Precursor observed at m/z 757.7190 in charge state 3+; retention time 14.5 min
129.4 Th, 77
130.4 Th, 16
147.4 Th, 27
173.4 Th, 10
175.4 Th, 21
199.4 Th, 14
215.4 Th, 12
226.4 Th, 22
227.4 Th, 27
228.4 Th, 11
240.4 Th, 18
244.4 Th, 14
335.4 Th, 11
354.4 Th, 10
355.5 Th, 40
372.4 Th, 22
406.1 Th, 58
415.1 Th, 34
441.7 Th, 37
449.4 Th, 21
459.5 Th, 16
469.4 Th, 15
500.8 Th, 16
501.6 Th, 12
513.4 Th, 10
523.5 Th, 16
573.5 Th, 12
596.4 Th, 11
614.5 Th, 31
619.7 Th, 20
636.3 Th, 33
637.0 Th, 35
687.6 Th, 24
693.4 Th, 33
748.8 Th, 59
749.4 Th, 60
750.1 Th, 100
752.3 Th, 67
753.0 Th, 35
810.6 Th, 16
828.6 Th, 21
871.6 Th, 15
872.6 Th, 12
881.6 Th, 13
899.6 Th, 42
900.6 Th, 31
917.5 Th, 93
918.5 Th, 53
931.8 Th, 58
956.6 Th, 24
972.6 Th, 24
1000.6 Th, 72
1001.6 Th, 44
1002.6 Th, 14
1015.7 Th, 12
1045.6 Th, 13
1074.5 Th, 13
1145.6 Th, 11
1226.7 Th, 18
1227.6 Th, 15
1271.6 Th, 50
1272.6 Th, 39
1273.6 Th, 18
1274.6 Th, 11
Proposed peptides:
1) RAPSTTITATPEKPQQDNGMK, secure, 99%
Modifications: none; Molecular formula: C94H159N29O34S; Precursor error: +1.2 ppm; Intensity explained: 38%; Bonds covered: 7 of 20; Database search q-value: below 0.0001; Protein: Protein cordon-bleu (Cobl, Q5NBX1); Location: 865-885; Organism: Mus musculus; Precursor neutral mass: 2270.135 Da; Residues whose order the peaks leave open: R1-T5, T6-T8, P11-E12, P14-D17, N18-K21
Ion assignments: 415.1: b8^2, 449.4: y4, 459.5: y8^2, 500.8: b10^2, 513.4: b5, 523.5: y9^2, 596.4: b6-18, 636.3: y11^2, 810.6: b8-18, 828.6: b8, 871.6: a9 or y16-17^2, 881.6: b9-18, 899.6: b9, 900.6: b9 isotope, 917.5: y8, 918.5: y8 isotope, 1000.6: b10, 1001.6: b10 isotope, 1045.6: y9, 1226.7: b12, 1227.6: b12 isotope, 1271.6: y11, 1272.6: y11 isotope

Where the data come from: The sample was obtained from Mus musculus. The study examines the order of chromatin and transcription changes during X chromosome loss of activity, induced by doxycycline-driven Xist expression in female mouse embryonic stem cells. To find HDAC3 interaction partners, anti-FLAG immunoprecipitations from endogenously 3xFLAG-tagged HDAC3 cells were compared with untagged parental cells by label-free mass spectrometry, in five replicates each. Sample details: strain: TX1072 female embryonic stem cell line or derived clone; material: embryonic stem cell nuclear extract; extract: anti-FLAG immunoprecipitation, on-bead digest. The protease here was trypsin. The instrument in this experiment was Orbitrap Fusion; ions were fragmented by HCD. MS2 resolution: low (0.5 m/z tolerance).